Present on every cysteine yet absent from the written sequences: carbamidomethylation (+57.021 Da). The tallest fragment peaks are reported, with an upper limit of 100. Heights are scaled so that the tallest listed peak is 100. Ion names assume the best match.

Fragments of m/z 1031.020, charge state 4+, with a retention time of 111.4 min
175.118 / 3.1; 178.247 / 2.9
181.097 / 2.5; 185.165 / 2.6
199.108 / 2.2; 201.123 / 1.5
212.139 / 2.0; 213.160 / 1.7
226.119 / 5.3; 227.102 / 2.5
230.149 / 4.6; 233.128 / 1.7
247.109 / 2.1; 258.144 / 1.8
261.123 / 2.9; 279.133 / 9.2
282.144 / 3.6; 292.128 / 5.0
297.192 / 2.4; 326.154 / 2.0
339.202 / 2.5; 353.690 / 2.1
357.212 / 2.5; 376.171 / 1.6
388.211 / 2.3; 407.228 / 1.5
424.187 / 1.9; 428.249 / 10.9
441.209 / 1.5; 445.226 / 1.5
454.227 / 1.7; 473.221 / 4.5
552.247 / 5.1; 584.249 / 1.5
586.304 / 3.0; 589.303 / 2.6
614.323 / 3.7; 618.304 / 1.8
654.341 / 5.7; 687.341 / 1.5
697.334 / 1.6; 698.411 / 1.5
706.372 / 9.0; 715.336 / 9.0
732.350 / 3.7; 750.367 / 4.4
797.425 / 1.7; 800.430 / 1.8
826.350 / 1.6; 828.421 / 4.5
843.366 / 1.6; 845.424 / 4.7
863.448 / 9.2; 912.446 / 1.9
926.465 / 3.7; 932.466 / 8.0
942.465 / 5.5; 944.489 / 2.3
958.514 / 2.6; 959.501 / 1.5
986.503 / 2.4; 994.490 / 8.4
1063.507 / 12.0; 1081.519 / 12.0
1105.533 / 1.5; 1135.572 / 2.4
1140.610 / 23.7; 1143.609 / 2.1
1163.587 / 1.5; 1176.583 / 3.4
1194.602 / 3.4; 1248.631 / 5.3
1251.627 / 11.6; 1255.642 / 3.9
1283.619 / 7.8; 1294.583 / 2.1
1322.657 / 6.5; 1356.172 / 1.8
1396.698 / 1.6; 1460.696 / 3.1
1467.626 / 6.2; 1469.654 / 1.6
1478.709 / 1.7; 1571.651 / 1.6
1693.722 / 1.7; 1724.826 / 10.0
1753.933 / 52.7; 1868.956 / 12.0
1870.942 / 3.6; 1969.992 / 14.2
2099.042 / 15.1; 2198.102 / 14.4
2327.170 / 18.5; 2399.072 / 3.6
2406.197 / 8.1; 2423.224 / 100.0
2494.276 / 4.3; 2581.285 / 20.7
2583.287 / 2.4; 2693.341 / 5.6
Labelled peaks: 175.118 is y1+ | 185.165 is a2+ | 199.108 is EP-CO internal | 201.123 is SI internal | 213.160 is b2+ | 226.119 is APG internal | 227.102 is EP internal | 233.128 is PY-CO internal | 258.144 is GSI internal | 261.123 is PY internal | 292.128 is YQ internal | 339.202 is b4-H2O+ | 357.212 is b4+ | 424.187 is PYY internal | 454.227 is PGAVE internal | 698.411 is b7+ | 706.372 is y11++ | 797.425 is y6+ | 843.366 is PYYQYQ internal | 926.465 is y16-NH3++ | 944.489 is y7+ | 958.514 is b9+ | 1140.610 is y9+ | 1163.587 is y21++ | 1255.642 is y10+ | 1753.933 is y15+ | 1868.956 is y16+ | 1969.992 is y17+ | 2099.042 is y18+ | 2198.102 is y19+ | 2406.197 is y22-NH3+ | 2423.224 is y22+ | 2494.276 is y23+ | 2581.285 is y24+
Ranking:
1. LVGSIVEPYYQYQSAPGAVETN[Deamidated]SAALRDPVFYQFIAR (90%)
Modifications: deamidation on N22
Chemical formula: C190H282N46O57
Theoretical neutral mass: 4120.0582 Da
Bond coverage: 19 of 36
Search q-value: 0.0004
Precursor neutral mass: 4120.051 Da
Order not fixed by the main ion series: L1-V2, G3-S4, I5-E7, P8-Y9, Y10-Q13, G17-A18, S23-L26, P29-V30, Y32-A36

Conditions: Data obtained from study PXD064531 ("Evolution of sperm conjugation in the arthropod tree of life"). Recorded for this sample: organism: Cuerna striata; material: spermatostyles (pooled from several males); extract: SDS-PAGE gel slice, in-gel tryptic digest; fraction: gel slice 2. Proteolytic enzyme: trypsin. The mass spectrometer used for acquisition was Orbitrap Fusion Lumos.